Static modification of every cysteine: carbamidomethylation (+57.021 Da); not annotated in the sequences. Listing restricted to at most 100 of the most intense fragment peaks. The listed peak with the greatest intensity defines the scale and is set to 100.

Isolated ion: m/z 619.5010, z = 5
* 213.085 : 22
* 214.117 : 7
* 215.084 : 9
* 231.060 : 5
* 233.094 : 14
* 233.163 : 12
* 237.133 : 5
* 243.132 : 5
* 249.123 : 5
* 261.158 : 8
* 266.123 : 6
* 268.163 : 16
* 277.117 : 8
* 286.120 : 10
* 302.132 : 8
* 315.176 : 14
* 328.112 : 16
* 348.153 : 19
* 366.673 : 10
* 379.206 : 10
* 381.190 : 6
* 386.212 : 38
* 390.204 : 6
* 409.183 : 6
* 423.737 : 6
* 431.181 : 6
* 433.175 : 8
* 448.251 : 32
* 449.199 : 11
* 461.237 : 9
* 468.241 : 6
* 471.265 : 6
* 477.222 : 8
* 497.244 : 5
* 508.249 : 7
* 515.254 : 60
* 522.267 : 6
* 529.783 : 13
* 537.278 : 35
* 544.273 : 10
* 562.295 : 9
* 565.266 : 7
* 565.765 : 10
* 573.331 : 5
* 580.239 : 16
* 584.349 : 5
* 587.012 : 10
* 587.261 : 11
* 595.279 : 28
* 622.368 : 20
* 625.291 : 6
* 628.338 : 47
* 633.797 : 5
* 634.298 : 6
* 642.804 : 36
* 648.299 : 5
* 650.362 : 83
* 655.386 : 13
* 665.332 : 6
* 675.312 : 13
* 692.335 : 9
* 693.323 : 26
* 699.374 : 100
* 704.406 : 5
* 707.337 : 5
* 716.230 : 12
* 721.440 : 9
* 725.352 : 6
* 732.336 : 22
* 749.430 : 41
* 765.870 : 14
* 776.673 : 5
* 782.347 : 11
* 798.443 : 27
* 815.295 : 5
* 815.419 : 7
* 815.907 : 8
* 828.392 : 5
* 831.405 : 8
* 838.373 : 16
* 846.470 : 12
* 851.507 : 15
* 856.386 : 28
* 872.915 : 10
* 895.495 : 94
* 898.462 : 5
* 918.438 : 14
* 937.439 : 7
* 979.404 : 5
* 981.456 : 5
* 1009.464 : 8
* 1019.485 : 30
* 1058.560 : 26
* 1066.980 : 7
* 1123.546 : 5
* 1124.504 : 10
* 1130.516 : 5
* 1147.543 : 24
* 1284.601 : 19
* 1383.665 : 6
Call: KGFGFIVPDDGSEDVFVHQTSVHSEGFR [99%]
Mods: none; Protein match: CSD domain-containing protein (PTTT1_LOCUS14090, A0A8J9X2F9); Protein's organism: Phaeodactylum tricornutum; Precursor neutral mass: 3092.469 Da
Matched peaks:
mz,ion
315.176,b3-H2O
328.112,PDD internal
366.673,y6^2
379.206,y3
409.183,GFGF internal
461.237,DVFV internal
508.249,y4
537.278,b5
565.266,y10-H2O^2
565.765,y10-NH3^2
595.279,y5
622.368,a6
625.291,y16^3
633.797,y11-H2O^2
634.298,y11-H2O^2 M+1
642.804,y11^2
650.362,b6
675.312,b13^2
692.335,y12^2
721.440,a7
732.336,y6
749.430,b7
765.870,y13^2
782.347,y21^3
831.405,y7
872.915,y15^2
918.438,y8
937.439,y16^2
1009.464,y18^2
1019.485,y9
1066.980,y19^2
1130.516,y10-NH3
1147.543,y10
1284.601,y11
1383.665,y12

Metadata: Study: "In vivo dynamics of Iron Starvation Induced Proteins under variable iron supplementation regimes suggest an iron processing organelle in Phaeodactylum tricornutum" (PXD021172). The sample was obtained from Phaeodactylum tricornutum. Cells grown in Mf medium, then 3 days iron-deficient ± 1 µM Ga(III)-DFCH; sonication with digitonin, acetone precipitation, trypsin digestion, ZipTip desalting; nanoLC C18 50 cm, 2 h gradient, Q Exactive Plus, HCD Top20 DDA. Recorded for this sample: material: cells. Protease used: trypsin. Measured on Q Exactive Plus.